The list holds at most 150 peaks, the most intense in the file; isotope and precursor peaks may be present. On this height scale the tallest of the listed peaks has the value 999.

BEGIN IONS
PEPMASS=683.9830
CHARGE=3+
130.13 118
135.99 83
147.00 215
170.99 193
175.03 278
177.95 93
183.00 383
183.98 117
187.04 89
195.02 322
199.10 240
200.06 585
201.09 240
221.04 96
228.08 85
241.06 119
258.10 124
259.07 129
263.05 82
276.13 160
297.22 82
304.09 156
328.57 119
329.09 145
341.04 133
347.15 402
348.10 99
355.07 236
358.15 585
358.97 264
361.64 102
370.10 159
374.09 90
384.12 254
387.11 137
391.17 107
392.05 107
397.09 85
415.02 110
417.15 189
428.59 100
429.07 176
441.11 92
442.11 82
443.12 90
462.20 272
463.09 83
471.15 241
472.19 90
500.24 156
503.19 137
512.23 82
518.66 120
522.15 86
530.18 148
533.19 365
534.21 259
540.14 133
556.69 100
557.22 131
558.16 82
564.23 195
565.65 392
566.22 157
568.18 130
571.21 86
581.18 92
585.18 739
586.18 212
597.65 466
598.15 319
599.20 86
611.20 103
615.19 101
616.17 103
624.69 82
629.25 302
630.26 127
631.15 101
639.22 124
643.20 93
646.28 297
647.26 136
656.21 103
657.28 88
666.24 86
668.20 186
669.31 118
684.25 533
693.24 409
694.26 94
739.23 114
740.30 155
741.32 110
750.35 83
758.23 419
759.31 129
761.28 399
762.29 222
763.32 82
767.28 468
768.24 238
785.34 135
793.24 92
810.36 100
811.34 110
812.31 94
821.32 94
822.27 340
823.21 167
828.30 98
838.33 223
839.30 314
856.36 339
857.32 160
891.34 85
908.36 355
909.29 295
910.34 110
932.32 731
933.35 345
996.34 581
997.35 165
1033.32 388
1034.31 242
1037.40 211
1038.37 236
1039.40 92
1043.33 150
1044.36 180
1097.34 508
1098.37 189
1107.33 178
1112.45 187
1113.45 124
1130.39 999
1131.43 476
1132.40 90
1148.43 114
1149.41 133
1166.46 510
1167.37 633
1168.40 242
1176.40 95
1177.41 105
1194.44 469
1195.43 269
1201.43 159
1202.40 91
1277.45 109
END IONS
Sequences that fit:
  GHYLNVTAPTC(pam)EEM(ox)LER (0.90)
PTMs: propionamide on C11 and oxidation on M14
Elemental formula: C86H136N24O30S2
Calculated monoisotopic mass: 2048.9296 Da
Error: -1.2 ppm
Explained intensity: 27%
Bond coverage: 14 of 16
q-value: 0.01
Neutral mass: 2048.927 Da
Matched peaks:
ion	m/z
imm Y	135.99
y1+	175.03
b2+	195.02
y2+	304.09
y5++	347.15
b3+	358.15
y3+	417.15
b4+	471.15
b4+ iso1	472.19
y4+	564.23
b5-NH3+	568.18
b5+	585.18
b5+ iso1	586.18
y9++	597.65
b6-H2O+	666.24
y5+	693.24
y5+ iso1	694.26
b7-H2O+	767.28
b7+	785.34
y6+	822.27
y6+ iso1	823.21
b8+	856.36
b8+ iso1	857.32
y7+	996.34
y7+ iso1	997.35
y8+	1097.34
y8+ iso1	1098.37
y9+	1194.44
y9+ iso1	1195.43

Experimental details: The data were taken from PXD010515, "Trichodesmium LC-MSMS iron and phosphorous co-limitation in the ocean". The sample comes from Trichodesmium erythraeum IMS101. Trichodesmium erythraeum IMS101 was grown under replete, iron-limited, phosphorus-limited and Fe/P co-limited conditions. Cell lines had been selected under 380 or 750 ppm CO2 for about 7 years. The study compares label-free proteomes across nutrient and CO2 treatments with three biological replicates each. Sample details: strain: IMS101. The proteins were cleaved with trypsin. The measurements were made on Orbitrap Fusion. Fragment m/z values are accurate only to about 0.5.